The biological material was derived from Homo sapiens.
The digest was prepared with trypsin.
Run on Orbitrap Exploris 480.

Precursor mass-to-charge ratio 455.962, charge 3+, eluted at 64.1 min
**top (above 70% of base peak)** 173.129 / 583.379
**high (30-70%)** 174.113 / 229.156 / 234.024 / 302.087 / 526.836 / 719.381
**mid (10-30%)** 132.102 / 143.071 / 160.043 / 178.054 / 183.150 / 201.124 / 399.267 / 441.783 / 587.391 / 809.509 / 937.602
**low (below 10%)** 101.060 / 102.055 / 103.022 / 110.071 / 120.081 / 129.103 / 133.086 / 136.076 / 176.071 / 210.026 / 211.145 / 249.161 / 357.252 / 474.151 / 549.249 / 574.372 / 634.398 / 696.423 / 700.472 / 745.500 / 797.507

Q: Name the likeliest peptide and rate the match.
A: SLIGLHFKIKPI (confidence 99%)

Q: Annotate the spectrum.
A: 173.129 a2, 583.379 y10^2, 229.156 y2, 526.836 y9^2, 201.124 b2, 441.783 y7^2, 132.102 y1, 211.145 y2-H2O, 120.081 imm F, 745.500 y6, 110.071 imm H, 357.252 y3

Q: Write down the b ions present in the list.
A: b2.